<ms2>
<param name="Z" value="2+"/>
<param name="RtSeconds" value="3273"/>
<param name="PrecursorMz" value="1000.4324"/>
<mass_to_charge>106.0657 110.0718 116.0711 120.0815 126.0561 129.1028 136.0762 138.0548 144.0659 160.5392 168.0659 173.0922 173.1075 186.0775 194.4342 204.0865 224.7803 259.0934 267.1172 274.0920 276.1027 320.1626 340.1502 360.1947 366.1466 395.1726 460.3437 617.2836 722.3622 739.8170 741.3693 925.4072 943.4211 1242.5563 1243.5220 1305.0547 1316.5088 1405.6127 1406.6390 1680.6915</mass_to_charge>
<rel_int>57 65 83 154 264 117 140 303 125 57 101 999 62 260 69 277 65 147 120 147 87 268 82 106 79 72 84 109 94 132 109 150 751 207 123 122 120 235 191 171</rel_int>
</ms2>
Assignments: 173.09 -> y2 +PG | 320.16 -> y3 +F | 259.09 -> b2 +EE | 943.42 -> b9 | 1242.56 -> b12 +PMA | 1405.61 -> b13 +Y | 1680.69 -> b16 +GAM[+15.9949] | 340.15 -> b3-H2O | 925.41 -> b9-H2O | 276.10 -> GAM[+15.9949] internal | 120.08 -> imm F | 136.08 -> imm Y
Best hit: EEVAGGREDPMAYGAM[+15.9949]FPG
Certainty: highly likely
Close rivals: EEVAGGREDPM[+15.9949]AYGAMFPG [less likely]
Positional isomers that this scan does not fully resolve.
PTMs: oxidation on M16 | Calculated monoisotopic mass: 1998.8452 Da | Bonds covered: 6 of 18 | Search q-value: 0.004 | Protein match: Ameloblastin (AMBN, Q9NP70) | Species: Homo sapiens | Precursor neutral mass: 1998.850 Da | Order taken from the database: V3-D9, P10-A12, G14-M16, P18-G19

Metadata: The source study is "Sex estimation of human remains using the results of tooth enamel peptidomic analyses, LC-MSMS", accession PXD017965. The sample material stems from Homo sapiens. Experimental condition: material: tooth enamel (archaeological remains). Protease digestion: not performed. Instrument = Q Exactive.